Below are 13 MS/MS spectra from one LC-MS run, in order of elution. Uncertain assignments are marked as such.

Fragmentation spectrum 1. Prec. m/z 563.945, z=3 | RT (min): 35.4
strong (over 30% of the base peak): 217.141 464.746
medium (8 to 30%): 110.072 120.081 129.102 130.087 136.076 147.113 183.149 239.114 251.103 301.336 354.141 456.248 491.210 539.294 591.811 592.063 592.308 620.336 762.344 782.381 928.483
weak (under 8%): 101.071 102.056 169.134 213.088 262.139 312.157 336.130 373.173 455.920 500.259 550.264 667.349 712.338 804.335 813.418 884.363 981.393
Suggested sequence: HTDPVPDPRAVN(+0.98)QDK
Certainty: 65%
Runners-up: HTDPVPDPR(+0.98)AVNQDK (confidence 10%); HTDPVPDPRAVNQ(+0.98)DK (confidence 5%); another sequence or form (confidence 20%)
These differ only in where the modification sits.
Peak identities for the first candidate: immonium Q = 101.071, immonium H = 110.072, y1-H2O = 129.102, y1-NH3 = 130.087, y1 = 147.113, DP internal = 213.088, b2 = 239.114, y2 = 262.139, DPV internal = 312.157, b3-H2O = 336.130, b3 = 354.141, y3-NH3 = 373.173, y8^2 = 464.746, PRAVN(+0.98) internal = 539.294, b5 = 550.264, PRAVN(+0.98)Q internal = 667.349, b7 = 762.344, y7-H2O = 813.418, y8 = 928.483

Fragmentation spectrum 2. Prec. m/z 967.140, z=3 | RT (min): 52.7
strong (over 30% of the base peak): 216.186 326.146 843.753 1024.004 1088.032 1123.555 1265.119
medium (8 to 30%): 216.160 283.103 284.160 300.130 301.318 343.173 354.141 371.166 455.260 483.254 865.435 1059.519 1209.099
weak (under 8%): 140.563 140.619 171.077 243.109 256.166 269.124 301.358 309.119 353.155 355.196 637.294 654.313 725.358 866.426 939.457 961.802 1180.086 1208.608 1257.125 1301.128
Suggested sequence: unidentified

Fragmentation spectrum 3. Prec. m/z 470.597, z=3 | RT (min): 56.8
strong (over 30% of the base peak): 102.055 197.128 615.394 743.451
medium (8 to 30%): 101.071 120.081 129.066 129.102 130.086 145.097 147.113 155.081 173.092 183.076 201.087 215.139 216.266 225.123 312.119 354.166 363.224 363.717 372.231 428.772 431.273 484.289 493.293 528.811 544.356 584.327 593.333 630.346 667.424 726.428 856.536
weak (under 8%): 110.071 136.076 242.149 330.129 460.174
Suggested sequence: EIE(-18.01)AEIQALRQK
Certainty: 50%
Runners-up: E(-18.01)IEAEIQALRQK (confidence 35%); another sequence or form (confidence 15%)
These differ only in where the modification sits.
Peak identities for the first candidate: immonium Q = 101.071, a1 = 102.055, y1-H2O = 129.102, y1-NH3 = 130.086, y1 = 147.113, E(-18.01)A-CO internal = 155.081, AE-CO internal = 173.092, E(-18.01)A internal = 183.076, AE internal = 201.087, a2 = 215.139, b2-H2O = 225.123, IQ internal = 242.149, E(-18.01)AE internal = 312.119, b3 = 354.166, y6-NH3^2 = 363.717, y6^2 = 372.231, y7^2 = 428.772, y3 = 431.273, y8-H2O^2 = 484.289, y8^2 = 493.293, y9^2 = 528.811, y4 = 544.356, y10^2 = 584.327, y5 = 615.394, y6-NH3 = 726.428, y6 = 743.451, y7 = 856.536

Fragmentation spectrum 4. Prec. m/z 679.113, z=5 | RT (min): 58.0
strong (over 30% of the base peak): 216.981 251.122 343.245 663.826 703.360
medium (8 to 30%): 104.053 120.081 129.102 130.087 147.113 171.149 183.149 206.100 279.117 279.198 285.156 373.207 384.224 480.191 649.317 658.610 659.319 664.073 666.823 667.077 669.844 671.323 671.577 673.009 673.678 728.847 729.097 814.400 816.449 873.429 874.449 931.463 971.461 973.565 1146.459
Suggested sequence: MFSNPDN(+0.98)GSPAMTHRNLTSSSLNDISDKPEK
Certainty: 50%
Runners-up: MFSNPDNGSPAMTHRNLTSSSLN(+0.98)DISDKPEK (confidence 10%); MFSNPDNGSPAMTHRN(+0.98)LTSSSLNDISDKPEK (confidence 10%); another sequence or form (confidence 30%)
These differ only in where the modification sits.
Peak identities for the first candidate: immonium M = 104.053, immonium F = 120.081, y1-H2O = 129.102, y1-NH3 = 130.087, y1 = 147.113, a2 = 251.122, b2 = 279.117, y3 = 373.207, b4 = 480.191, y12^2 = 666.823, y6 = 703.360, y22^3 = 814.400, y7 = 816.449, y16^2 = 874.449, y8 = 931.463, y27^3 = 971.461

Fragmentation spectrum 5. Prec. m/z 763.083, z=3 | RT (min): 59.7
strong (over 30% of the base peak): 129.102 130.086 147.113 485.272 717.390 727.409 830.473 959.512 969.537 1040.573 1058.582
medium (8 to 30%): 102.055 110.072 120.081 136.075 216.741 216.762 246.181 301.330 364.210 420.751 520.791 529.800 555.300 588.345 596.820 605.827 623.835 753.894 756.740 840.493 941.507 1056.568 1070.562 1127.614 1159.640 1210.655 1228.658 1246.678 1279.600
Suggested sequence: IERTVQIEASTVEIEERGVK as its M+1 isotope
Certainty: 99%
Peak identities: immonium E = 102.055, y1-H2O = 129.102, y1-NH3 = 130.086, y1 = 147.113, y2 = 246.181, b6^2 = 364.210, b7^2 = 420.751, b8^2 = 485.272, b9^2 = 520.791, y9^2 = 529.800, b10-H2O^2 = 555.300, y5 = 588.345, b11-H2O^2 = 605.827, y11^2 = 623.835, y6 = 717.390, b6 = 727.409, precursor-H2O^3 = 756.740, y7 = 830.473, b7 = 840.493, y8-H2O = 941.507, y8 = 959.512, b8 = 969.537, b9 = 1040.573, y9 = 1058.582, b19^2 = 1070.562, b10 = 1127.614, y10 = 1159.640, b11-H2O = 1210.655, b11 = 1228.658

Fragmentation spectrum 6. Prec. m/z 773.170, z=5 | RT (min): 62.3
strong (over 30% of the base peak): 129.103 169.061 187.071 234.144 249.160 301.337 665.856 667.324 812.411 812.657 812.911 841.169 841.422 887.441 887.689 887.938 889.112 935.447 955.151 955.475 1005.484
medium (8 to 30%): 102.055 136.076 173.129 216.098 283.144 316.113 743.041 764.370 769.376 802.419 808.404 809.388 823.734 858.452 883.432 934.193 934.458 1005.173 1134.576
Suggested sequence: (+42.01)-SGEGENPASKPTPVQDVQGDGRWMSLHHRFVADSK
Certainty: 40%
Runners-up: another sequence or form (confidence 60%)
Peak identities: a1 = 102.055, y1-H2O = 129.103, b2-H2O = 169.061, b2 = 187.071, y2 = 234.144, b3 = 316.113, y21^3 = 823.734, y23^3 = 889.112, y25^3 = 955.151

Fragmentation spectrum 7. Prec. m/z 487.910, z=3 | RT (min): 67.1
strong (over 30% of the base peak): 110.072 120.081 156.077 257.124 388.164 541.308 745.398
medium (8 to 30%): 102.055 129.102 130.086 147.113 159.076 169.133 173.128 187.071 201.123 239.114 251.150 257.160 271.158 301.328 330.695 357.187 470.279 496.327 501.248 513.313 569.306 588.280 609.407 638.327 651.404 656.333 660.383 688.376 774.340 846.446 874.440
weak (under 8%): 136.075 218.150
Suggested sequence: AERLAFGESLMTH
Certainty: 99%
Peak identities: immonium E = 102.055, immonium H = 110.072, immonium F = 120.081, y1 = 156.077, GE-CO internal = 159.076, SL-CO internal = 173.128, GE internal = 187.071, SL internal = 201.123, y2-H2O = 239.114, y2 = 257.124, b5^2 = 271.158, b3 = 357.187, y3 = 388.164, y4 = 501.248, a5 = 513.313, b5 = 541.308, y5 = 588.280, a6 = 660.383, b6 = 688.376, b7 = 745.398, y7 = 774.340, a8 = 846.446, b8 = 874.440

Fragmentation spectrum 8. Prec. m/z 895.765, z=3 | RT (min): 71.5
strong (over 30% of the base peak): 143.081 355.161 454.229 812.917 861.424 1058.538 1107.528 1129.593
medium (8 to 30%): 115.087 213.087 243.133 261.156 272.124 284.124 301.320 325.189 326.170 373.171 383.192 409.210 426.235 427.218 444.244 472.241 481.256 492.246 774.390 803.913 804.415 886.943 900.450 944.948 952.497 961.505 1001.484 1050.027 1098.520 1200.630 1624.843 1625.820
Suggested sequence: AAETVPDLPS(+79.97)PPTEAPAPASNTSTRK
Certainty: 85%
Runners-up: another sequence or form (confidence 15%)
Peak identities: a2 = 115.087, b2 = 143.081, PD internal = 213.087, b3 = 272.124, PDL internal = 326.170, b4-H2O = 355.161, b4 = 373.171, ETVP internal = 427.218, a5 = 444.244, b5-H2O = 454.229, b5 = 472.241, y9^2 = 481.256, y16-H2O^2 = 803.913, y16-H2O^2 iso1 = 804.415, y16^2 = 812.917, y18^2 = 944.948, y19-H3PO4^2 = 952.497, y9 = 961.505, y19^2 = 1001.484, y21-H3PO4^2 = 1058.538, y21-H2O^2 = 1098.520, y21^2 = 1107.528, y11 = 1129.593, y12 = 1200.630

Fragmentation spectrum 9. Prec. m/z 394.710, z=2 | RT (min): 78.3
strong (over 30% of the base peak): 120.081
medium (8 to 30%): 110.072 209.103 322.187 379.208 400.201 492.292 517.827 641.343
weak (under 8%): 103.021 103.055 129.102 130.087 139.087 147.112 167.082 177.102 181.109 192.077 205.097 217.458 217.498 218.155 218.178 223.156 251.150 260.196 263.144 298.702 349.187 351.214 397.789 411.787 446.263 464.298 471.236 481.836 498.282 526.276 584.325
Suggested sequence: FGLAHLM
Certainty: 98%
Peak identities: immonium H = 110.072, immonium F = 120.081, a2 = 177.102, AH-CO internal = 181.109, b2 = 205.097, AH internal = 209.103, HL-CO internal = 223.156, HL internal = 251.150, y2 = 263.144, LAH internal = 322.187, GLAH internal = 379.208, y3 = 400.201, y4 = 471.236, a5 = 498.282, b5 = 526.276, y5 = 584.325, y6 = 641.343

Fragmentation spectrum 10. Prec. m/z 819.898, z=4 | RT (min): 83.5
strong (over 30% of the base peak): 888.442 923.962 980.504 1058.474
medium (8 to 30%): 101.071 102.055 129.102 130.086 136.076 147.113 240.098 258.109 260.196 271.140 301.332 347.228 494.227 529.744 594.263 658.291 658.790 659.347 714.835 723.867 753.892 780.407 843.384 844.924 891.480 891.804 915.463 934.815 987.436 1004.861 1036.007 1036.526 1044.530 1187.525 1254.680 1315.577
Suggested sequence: LEERAEDSGAEQLASEIEPSREESWVSIK as its M+2 isotope
Certainty: 99%
Peak identities: immonium Q = 101.071, immonium E = 102.055, y1-H2O = 129.102, y1-NH3 = 130.086, y1 = 147.113, EQ-H2O internal = 240.098, EQ internal = 258.109, y2 = 260.196, y3 = 347.228, b9^2 = 494.227, b10^2 = 529.744, b11^2 = 594.263, b12^2 = 658.291, b12^2 iso1 = 658.790, y11^2 = 659.347, b13^2 = 714.835, y12^2 = 723.867, y13^2 = 780.407, b7 = 843.384, y14^2 = 844.924, y15^2 = 888.442, y16^2 = 923.962, y17^2 = 980.504, b9 = 987.436, y18^2 = 1044.530, b10 = 1058.474, b11 = 1187.525, b12 = 1315.577

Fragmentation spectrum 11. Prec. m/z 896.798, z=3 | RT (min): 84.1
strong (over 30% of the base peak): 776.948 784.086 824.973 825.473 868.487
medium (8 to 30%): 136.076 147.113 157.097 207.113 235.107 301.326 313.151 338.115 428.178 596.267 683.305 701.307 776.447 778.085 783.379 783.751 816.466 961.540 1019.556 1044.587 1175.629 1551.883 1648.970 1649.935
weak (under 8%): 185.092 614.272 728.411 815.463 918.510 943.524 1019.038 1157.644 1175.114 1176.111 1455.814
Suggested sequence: SFCPGGTDSVSPPPSIITQENLGRVK as its M+2 isotope
Certainty: 90%
Peak identities: y1 = 147.113, SP-CO internal = 157.097, SP internal = 185.092, a2 = 207.113, b2 = 235.107, PGGT internal = 313.151, b3 = 338.115, PGGTD internal = 428.178, y14^2 = 776.447, y14^2 iso1 = 776.948, y23^3 = 783.751, y23^3 iso1 = 784.086, y7 = 815.463, y15-NH3^2 = 816.466, y15^2 = 824.973, y15^2 iso1 = 825.473, y16^2 = 868.487, y8 = 943.524, y18^2 = 961.540, y19^2 = 1019.038, y9 = 1044.587, y10 = 1157.644, y23^2 = 1175.114, y14 = 1551.883, y15 = 1648.970

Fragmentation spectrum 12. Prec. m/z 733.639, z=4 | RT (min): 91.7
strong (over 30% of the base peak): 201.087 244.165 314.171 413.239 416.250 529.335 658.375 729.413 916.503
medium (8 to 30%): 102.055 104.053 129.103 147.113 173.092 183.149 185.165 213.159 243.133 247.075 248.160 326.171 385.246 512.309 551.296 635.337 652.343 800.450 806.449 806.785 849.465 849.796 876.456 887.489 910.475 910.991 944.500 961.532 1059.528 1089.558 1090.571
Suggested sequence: AELVVIEDAATPREPAPLN(+0.98)GSAAELPATK
Certainty: 98%
Peak identities: immonium E = 102.055, y1-H2O = 129.103, y1 = 147.113, a2 = 173.092, LV-CO internal = 185.165, b2 = 201.087, LV internal = 213.159, EL internal = 243.133, y2 = 248.160, b3 = 314.171, PLN(+0.98) internal = 326.171, a4 = 385.246, b4 = 413.239, y4 = 416.250, b5 = 512.309, y5 = 529.335, PREPA internal = 551.296, y13^2 = 635.337, y6 = 658.375, y7 = 729.413, y8 = 800.450, y9 = 887.489, y18^2 = 910.475, y10 = 944.500, y11 = 1059.528, y22^2 = 1089.558

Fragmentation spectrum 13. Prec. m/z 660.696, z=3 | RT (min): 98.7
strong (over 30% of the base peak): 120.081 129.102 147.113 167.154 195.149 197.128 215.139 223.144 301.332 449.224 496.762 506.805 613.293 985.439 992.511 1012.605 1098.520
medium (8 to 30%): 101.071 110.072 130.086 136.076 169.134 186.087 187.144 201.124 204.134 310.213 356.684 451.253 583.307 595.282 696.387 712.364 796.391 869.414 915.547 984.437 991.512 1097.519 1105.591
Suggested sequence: PAASQSAVQGAPGSVLEILGK
Certainty: 90%
Peak identities: immonium Q = 101.071, y1-H2O = 129.102, y1-NH3 = 130.086, y1 = 147.113, y2 = 204.134, y10^2 = 506.805, PGSVLE internal = 583.307, b7-H2O = 595.282, b7 = 613.293, b8 = 712.364, y9 = 915.547, y10 = 1012.605

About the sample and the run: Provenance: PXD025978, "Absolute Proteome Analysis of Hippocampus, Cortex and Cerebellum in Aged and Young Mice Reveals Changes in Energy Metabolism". The sample analysed here came from Mus musculus. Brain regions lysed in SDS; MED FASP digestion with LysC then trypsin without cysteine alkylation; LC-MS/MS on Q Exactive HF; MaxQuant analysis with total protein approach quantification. Sample details: strain: C57BL/10J; extract: SDS lysate, MED FASP LysC and trypsin digest. Protease for the digest: trypsin. Spectra were acquired by HCD fragmentation; the instrument was Q Exactive HF.